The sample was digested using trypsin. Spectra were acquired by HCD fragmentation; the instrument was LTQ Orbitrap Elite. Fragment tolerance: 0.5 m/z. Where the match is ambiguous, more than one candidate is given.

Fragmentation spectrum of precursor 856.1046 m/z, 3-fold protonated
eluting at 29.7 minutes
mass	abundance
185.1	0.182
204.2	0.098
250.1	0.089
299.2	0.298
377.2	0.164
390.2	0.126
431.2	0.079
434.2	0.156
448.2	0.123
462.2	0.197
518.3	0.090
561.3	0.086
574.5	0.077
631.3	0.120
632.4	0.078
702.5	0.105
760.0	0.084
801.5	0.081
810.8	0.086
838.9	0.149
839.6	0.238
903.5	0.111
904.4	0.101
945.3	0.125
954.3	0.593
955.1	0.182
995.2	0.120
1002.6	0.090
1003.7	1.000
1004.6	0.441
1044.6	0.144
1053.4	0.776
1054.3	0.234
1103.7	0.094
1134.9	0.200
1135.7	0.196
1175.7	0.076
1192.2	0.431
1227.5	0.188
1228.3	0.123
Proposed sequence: IANYVVTEGTTDKATGGSVALQADGK 0.99
Formula: C109H180N30O41
Monoisotopic mass: 2565.2922 Da
Precursor error: -0.1 ppm
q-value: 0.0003
From protein: SLH domain-containing protein (Ccel_3398, B8I1Q1)
Position in protein: 257-282
Measured neutral mass: 2565.292 Da
Order not shown by the fragments: G9-T10, T11-A14, G16-S18, V19-A20, A23-D24, G25-K26
Identified fragments:
1003.7,y21++
1053.4,y22++
954.3,y20++
299.2,b3
1134.9,y23++
462.2,b4
1227.5,y25++
185.1,b2
434.2,a4
838.9,y18++
390.2,y4
631.3,y6
903.5,y19++
702.5,y7 or y22+++
204.2,y2
1103.7,y12
1002.6,y11
518.3,y5
561.3,b5
760.0,y16++
801.5,y8